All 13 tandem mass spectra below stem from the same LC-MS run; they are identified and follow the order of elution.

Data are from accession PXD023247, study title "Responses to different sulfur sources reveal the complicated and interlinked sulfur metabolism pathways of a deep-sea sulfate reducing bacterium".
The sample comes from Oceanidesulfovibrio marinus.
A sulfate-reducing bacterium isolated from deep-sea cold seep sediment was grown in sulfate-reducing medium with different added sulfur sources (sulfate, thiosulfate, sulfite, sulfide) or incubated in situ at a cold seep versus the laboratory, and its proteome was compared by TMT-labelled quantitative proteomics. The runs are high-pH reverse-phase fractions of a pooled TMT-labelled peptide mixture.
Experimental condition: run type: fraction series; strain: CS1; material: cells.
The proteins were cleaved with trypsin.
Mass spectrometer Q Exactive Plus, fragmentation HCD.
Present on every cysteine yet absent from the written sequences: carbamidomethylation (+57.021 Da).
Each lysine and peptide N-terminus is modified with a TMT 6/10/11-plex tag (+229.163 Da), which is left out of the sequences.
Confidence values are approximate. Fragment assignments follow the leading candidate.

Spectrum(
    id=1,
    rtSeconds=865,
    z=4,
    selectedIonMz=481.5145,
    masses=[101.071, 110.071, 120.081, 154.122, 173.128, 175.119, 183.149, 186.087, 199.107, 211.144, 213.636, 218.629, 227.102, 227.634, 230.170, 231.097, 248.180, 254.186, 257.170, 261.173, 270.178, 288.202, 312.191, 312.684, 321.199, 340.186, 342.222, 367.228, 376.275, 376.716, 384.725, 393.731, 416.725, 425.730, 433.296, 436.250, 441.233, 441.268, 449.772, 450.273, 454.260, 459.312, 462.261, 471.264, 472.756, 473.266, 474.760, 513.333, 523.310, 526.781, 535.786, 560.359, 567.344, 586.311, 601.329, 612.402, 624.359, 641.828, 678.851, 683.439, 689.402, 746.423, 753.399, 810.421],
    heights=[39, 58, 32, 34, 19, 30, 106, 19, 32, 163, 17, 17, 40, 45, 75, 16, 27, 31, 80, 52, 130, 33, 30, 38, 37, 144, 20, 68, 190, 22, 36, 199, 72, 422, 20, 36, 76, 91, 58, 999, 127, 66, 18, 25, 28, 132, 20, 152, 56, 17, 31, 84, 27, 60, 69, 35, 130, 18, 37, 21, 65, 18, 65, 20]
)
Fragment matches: 110.071 -> imm H, 218.629 -> b2-H2O++, 227.634 -> b2++, 230.170 -> intact tag, 367.228 -> b1, 376.275 -> y1, 436.250 -> b2-H2O, 454.260 -> b2, 567.344 -> b3, 678.851 -> y10++
Leading candidate: HSISSAGYLCELK
Assignment confidence: 90%
Alternative assignments: none

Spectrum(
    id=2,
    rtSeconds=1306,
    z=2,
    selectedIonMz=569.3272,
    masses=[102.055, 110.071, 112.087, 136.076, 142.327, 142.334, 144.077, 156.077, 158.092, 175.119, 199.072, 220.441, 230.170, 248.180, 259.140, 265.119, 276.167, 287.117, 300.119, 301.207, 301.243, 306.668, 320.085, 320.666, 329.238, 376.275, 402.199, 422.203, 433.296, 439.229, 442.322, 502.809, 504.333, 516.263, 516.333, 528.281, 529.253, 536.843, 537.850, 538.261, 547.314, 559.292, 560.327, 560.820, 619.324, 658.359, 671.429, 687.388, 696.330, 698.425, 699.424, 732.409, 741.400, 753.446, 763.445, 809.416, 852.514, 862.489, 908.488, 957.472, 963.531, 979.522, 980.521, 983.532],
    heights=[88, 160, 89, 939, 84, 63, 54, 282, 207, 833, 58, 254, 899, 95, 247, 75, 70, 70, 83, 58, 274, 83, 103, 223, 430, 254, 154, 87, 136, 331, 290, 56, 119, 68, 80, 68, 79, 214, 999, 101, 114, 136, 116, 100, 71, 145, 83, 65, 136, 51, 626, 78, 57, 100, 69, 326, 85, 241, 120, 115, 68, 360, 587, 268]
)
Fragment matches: 102.055 -> imm E, 112.087 -> imm R-NH3, 136.076 -> imm Y, 158.092 -> y1-NH3, 175.119 -> y1, 230.170 -> intact tag, 259.140 -> y2-NH3, 265.119 -> int YT, 276.167 -> y2, 301.243 -> a1, 329.238 -> b1, 422.203 -> y3-NH3, 439.229 -> y3, 442.322 -> b2, 671.429 -> a4, 696.330 -> y5, 699.424 -> b4, 809.416 -> y6, 862.489 -> b5, 963.531 -> b6
Leading candidate: VIQEYTR
Assignment confidence: 98%
Alternative assignments: none

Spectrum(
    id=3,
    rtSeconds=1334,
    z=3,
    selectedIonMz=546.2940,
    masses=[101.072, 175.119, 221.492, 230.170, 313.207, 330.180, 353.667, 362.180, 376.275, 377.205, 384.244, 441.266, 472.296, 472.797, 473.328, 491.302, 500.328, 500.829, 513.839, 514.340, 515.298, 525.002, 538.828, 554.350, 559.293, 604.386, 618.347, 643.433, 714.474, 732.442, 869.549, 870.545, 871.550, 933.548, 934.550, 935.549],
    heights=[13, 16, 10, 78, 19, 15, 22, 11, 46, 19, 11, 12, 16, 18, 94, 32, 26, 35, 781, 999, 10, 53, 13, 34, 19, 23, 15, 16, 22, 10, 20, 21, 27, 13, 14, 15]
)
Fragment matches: 101.072 -> imm Q, 230.170 -> intact tag, 376.275 -> y1, 491.302 -> y2, 559.293 -> b3, 604.386 -> y3, 732.442 -> y4
Leading candidate: VDDM(ox)QAQLDK
Assignment confidence: 90%
Alternative assignments: none

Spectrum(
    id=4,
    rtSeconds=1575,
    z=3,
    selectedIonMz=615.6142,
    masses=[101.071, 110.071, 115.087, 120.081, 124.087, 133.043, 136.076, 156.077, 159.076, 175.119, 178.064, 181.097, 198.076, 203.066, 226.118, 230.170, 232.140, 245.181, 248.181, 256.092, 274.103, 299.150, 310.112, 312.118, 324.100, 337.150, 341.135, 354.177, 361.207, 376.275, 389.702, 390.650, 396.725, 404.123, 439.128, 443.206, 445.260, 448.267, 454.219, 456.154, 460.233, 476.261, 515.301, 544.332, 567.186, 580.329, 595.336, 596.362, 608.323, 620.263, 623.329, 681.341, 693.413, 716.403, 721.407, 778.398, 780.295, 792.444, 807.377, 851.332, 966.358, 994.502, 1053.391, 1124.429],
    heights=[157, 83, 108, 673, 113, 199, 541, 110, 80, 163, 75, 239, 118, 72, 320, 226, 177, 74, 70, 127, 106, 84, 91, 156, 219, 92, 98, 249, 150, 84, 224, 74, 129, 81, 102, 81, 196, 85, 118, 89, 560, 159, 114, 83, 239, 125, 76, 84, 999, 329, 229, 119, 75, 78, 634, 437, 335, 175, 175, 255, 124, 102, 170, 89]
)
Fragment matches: 133.043 -> imm C(cam), 136.076 -> imm Y, 159.076 -> int AS, 175.119 -> y1, 203.066 -> int SD, 230.170 -> intact tag, 232.140 -> y2, 256.092 -> int ASD-H2O, 274.103 -> int ASD, 390.650 -> y6++, 443.206 -> y4-NH3, 445.260 -> b3, 460.233 -> y4, 580.329 -> a4, 608.323 -> b4, 620.263 -> y5, 693.413 -> a5, 721.407 -> b5, 780.295 -> y6, 792.444 -> b6, 851.332 -> y7, 966.358 -> y8, 994.502 -> b8, 1053.391 -> y9, 1124.429 -> y10
Leading candidate: AGSYLASDACCPMGR
Assignment confidence: 99%
Alternative assignments: none

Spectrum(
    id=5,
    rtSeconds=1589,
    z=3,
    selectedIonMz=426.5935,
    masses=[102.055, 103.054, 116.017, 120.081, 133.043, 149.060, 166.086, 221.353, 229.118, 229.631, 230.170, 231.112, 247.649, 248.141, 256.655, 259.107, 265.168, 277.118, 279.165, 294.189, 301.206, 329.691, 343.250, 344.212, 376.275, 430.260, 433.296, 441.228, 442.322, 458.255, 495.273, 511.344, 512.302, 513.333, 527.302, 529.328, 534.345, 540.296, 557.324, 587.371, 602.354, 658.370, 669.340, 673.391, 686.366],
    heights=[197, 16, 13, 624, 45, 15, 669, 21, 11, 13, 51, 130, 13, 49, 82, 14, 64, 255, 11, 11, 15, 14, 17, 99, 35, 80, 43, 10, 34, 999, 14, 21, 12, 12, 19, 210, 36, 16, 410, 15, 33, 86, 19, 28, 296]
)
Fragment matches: 133.043 -> imm C(cam), 230.170 -> intact tag, 294.189 -> y4-H2O++, 343.250 -> b1, 376.275 -> y1, 433.296 -> y2, 442.322 -> b2, 534.345 -> y3, 587.371 -> y4-H2O, 602.354 -> b3, 673.391 -> b4
Leading candidate: LVCAATGK
Assignment confidence: 90%
Alternative assignments: none

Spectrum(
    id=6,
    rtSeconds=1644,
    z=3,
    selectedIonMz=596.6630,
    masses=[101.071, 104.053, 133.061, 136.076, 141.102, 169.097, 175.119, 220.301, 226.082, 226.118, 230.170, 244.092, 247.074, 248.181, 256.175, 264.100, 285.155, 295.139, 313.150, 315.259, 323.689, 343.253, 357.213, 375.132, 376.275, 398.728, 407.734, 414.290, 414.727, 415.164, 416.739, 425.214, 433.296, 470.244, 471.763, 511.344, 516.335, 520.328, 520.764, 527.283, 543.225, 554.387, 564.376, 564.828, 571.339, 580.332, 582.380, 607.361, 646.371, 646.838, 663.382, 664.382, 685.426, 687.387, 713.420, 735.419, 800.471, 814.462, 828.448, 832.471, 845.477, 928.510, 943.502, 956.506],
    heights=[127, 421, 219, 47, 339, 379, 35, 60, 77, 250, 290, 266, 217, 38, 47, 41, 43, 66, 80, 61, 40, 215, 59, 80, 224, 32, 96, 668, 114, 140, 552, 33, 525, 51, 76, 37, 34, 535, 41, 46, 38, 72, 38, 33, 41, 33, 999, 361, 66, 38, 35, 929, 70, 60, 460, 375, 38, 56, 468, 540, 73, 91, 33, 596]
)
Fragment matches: 101.071 -> imm Q, 104.053 -> imm M, 141.102 -> int AP-CO, 169.097 -> int AP, 226.118 -> int QP, 230.170 -> intact tag, 244.092 -> int DQ, 247.074 -> int MD, 313.150 -> int PAGS, 315.259 -> a1, 323.689 -> y5-H2O++, 343.253 -> b1, 375.132 -> int MDQ, 376.275 -> y1, 407.734 -> y7-H2O++, 414.290 -> b2, 415.164 -> int PAMD, 416.739 -> y7++, 433.296 -> y2, 471.763 -> y8-H2O++, 511.344 -> b3, 520.328 -> y3, 543.225 -> int PAMDQ, 554.387 -> a4, 582.380 -> b4, 607.361 -> y4, 646.371 -> y5-H2O, 664.382 -> y5, 685.426 -> a5, 713.420 -> b5, 735.419 -> y6, 814.462 -> y7-H2O, 828.448 -> b6, 832.471 -> y7, 928.510 -> a7, 943.502 -> y8-NH3, 956.506 -> b7
Leading candidate: IAPAMDQPAGSSGK
Assignment confidence: 99%
Alternative assignments: none

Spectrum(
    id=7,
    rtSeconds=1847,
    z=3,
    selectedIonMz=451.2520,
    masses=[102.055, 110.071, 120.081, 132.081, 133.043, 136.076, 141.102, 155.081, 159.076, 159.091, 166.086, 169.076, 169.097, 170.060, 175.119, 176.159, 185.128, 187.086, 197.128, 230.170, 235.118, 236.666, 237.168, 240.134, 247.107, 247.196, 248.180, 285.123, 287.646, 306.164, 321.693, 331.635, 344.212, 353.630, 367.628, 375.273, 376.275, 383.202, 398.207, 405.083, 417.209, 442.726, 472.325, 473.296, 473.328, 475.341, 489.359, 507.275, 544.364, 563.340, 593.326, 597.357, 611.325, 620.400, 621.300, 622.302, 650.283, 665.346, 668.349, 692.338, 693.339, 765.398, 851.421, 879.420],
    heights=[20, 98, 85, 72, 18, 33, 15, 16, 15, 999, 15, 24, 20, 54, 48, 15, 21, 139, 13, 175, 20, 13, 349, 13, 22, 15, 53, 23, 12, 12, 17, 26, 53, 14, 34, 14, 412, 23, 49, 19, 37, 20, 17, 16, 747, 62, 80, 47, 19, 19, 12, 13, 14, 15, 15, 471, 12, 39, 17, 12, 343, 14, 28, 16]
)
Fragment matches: 136.076 -> imm Y, 159.091 -> imm W, 230.170 -> intact tag, 237.168 -> y2++, 321.693 -> y3-NH3++, 344.212 -> b1, 376.275 -> y1, 473.328 -> y2, 507.275 -> b2, 622.302 -> b3, 665.346 -> a4, 693.339 -> b4, 851.421 -> a5, 879.420 -> b5
Leading candidate: NYDAWPK
Assignment confidence: 99%
Alternative assignments: none

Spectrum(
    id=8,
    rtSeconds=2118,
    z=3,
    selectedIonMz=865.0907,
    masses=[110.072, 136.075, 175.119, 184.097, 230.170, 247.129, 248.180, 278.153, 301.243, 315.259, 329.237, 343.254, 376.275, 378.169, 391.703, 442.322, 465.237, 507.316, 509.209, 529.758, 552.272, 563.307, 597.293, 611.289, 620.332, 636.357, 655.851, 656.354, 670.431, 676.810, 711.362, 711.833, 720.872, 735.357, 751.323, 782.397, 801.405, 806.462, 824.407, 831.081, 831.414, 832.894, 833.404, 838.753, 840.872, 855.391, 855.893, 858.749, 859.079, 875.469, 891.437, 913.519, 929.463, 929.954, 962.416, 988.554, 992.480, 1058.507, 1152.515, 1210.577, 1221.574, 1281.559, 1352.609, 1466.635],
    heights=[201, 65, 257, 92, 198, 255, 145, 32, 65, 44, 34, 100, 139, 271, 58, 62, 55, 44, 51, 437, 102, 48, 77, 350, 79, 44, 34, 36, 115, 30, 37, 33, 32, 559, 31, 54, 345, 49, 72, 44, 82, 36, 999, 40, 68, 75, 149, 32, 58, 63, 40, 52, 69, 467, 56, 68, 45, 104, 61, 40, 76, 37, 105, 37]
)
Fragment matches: 110.072 -> imm H, 136.075 -> imm Y, 175.119 -> y1, 230.170 -> intact tag, 315.259 -> a1, 343.254 -> b1, 442.322 -> b2, 552.272 -> y8++, 670.431 -> b4, 711.833 -> y11++, 735.357 -> y5, 840.872 -> y13++, 859.079 -> parent-H2O+++, 913.519 -> b7, 929.954 -> b15++, 962.416 -> y16++
Leading candidate: IVLDGADEEFGDRPDPYYHR
Assignment confidence: 90%
Alternative assignments: none

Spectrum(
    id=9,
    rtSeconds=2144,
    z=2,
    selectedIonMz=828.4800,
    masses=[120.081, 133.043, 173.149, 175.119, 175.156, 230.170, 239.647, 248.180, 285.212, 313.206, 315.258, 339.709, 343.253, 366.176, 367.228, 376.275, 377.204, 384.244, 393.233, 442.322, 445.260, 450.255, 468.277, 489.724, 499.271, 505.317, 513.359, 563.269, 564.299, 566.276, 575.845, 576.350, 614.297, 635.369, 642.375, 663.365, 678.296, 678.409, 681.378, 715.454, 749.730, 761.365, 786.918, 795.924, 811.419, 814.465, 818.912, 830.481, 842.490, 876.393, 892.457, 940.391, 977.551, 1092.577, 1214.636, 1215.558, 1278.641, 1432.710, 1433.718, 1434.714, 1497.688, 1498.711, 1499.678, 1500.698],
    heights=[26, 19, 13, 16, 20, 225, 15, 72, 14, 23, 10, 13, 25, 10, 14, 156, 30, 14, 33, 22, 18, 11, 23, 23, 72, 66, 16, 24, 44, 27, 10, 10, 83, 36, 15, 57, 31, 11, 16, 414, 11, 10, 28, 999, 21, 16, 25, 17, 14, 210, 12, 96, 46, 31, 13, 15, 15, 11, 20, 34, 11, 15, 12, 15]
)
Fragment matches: 230.170 -> intact tag, 315.258 -> a1, 343.253 -> b1, 376.275 -> y1, 442.322 -> b2, 505.317 -> y2, 513.359 -> b3, 642.375 -> y3, 814.465 -> b5, 842.490 -> y5, 1214.636 -> y8
Leading candidate: LVAWDTVHEK
Assignment confidence: 90%
Alternative assignments: none
Looks chimeric with: M(ox)ADDFDPIEK, 2+, precursor 827.92. Ions: 563.269 -> b3, 678.296 -> b4, 715.454 -> y4, 830.481 -> y5, 940.391 -> b6, 977.551 -> y6, 1092.577 -> y7, 1278.641 -> y9

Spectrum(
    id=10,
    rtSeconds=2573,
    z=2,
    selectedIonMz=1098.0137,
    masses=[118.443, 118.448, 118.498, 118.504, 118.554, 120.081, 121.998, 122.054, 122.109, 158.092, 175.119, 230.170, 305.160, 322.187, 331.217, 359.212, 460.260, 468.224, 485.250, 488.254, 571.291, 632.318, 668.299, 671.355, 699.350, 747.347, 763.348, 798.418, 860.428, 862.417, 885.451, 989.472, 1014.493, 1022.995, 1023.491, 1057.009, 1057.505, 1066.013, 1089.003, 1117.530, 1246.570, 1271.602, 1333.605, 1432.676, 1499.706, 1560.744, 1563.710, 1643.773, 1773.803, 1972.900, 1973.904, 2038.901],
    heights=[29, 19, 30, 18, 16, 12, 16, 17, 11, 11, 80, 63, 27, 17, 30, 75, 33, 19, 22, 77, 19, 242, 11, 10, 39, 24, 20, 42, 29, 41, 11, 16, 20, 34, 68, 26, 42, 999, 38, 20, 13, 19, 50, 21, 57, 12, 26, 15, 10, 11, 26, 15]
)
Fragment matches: 120.081 -> imm F, 158.092 -> y1-NH3, 175.119 -> y1, 230.170 -> intact tag, 305.160 -> y2-NH3, 322.187 -> y2, 331.217 -> a1, 359.212 -> b1, 460.260 -> a2, 468.224 -> y3-NH3, 485.250 -> y3, 488.254 -> b2, 571.291 -> b3-CH4SO, 632.318 -> y4, 699.350 -> b4-CH4SO, 747.347 -> y5, 763.348 -> b4, 798.418 -> b5-CH4SO, 860.428 -> y6, 862.417 -> b5, 885.451 -> b6-CH4SO, 989.472 -> y7, 1014.493 -> b7-CH4SO, 1066.013 -> parent-CH4SO++, 1089.003 -> parent-H2O++, 1117.530 -> y8, 1246.570 -> y9, 1271.602 -> b9-CH4SO, 1333.605 -> y10, 1432.676 -> y11, 1499.706 -> b11-CH4SO, 1560.744 -> y12, 1563.710 -> b11, 1643.773 -> y13-CH4SO
Leading candidate: EEM(ox)QVSEQEIDFYFR
Assignment confidence: 99%
Alternative assignments: none

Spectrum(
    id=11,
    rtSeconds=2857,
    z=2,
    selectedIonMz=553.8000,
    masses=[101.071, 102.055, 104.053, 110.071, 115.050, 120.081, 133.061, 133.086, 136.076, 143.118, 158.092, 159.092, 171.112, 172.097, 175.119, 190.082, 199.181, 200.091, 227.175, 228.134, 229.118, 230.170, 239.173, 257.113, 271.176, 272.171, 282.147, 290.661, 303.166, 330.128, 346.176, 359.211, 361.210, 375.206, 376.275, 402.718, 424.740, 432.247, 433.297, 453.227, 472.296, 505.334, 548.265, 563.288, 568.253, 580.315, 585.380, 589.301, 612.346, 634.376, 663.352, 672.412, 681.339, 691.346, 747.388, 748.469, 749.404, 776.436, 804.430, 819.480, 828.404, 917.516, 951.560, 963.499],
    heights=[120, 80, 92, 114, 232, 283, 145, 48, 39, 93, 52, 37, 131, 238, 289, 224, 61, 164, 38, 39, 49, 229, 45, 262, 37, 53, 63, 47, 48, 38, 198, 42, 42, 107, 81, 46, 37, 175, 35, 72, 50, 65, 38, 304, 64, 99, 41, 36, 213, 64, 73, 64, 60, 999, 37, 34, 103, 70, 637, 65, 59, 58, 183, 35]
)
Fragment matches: 101.071 -> imm Q, 104.053 -> imm M, 115.050 -> y2-H2O, 133.061 -> y2, 190.082 -> y3, 228.134 -> int LGG, 230.170 -> intact tag, 303.166 -> y4, 361.210 -> b1, 432.247 -> b2, 563.288 -> b3, 663.352 -> a4, 691.346 -> b4, 776.436 -> a5, 804.430 -> b5, 917.516 -> b6
Leading candidate: MAMQLLGGG
Assignment confidence: 99%
Alternative assignments: none

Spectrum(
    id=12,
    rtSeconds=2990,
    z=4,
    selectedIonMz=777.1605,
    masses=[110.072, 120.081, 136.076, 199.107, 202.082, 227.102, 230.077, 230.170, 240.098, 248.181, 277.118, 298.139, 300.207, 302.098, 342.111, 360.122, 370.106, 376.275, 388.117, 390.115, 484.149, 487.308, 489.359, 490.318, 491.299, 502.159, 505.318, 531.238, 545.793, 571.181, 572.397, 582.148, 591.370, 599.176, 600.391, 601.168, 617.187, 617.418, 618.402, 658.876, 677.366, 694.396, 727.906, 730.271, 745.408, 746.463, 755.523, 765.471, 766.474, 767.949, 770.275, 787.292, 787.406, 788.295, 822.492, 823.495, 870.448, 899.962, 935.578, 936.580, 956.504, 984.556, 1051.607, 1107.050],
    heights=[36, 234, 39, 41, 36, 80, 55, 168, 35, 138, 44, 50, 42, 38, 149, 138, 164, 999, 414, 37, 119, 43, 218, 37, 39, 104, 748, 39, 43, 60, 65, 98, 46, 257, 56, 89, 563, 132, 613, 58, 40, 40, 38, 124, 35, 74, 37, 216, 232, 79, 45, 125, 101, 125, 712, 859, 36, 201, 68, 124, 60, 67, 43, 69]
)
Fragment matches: 110.072 -> imm H, 120.081 -> imm F, 136.076 -> imm Y, 230.170 -> intact tag, 302.098 -> int ADD, 376.275 -> y1, 489.359 -> y2, 600.391 -> y3-NH3, 617.418 -> y3, 677.366 -> b10++, 746.463 -> y4, 787.406 -> b12++, 899.962 -> b14++, 956.504 -> b15++, 1107.050 -> b18++
Leading candidate: NEVVETTLHTYGPQIADDFEQIK
Assignment confidence: 90%
Alternative assignments: none

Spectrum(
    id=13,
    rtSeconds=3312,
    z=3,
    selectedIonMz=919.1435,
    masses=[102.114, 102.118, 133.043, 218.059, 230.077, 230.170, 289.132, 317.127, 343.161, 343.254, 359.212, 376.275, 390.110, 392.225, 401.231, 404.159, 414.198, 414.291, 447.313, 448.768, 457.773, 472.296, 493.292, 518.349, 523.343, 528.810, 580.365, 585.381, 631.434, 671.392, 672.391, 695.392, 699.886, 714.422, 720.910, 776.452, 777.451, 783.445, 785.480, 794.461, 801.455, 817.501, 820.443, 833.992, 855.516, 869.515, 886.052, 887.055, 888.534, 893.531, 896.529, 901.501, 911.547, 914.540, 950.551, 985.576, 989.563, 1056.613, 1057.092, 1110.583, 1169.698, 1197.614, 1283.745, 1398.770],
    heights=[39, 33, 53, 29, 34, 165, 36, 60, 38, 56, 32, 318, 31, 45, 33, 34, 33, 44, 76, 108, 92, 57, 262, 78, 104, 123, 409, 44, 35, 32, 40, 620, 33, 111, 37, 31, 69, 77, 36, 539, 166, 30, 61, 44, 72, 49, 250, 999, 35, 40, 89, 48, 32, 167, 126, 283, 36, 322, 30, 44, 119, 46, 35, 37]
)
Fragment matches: 133.043 -> imm C(cam), 218.059 -> int CG, 230.077 -> int ND, 230.170 -> intact tag, 317.127 -> int CGV, 343.161 -> int LND, 359.212 -> b1, 376.275 -> y1, 390.110 -> int NDC, 404.159 -> int SCGV, 414.198 -> int ALND, 472.296 -> b2, 523.343 -> y2, 580.365 -> y3, 585.381 -> b3, 695.392 -> y4, 714.422 -> b4, 776.452 -> y5-H2O, 783.445 -> b5-H2O, 794.461 -> y5, 801.455 -> b5, 893.531 -> y6, 896.529 -> b6-H2O, 914.540 -> b6, 950.551 -> y7, 985.576 -> b7, 1056.613 -> b8, 1110.583 -> y8, 1169.698 -> b9, 1197.614 -> y9, 1283.745 -> b10, 1398.770 -> b11
Leading candidate: EILESIAALNDCSCGVVDGFK
Assignment confidence: 99%
Alternative assignments: none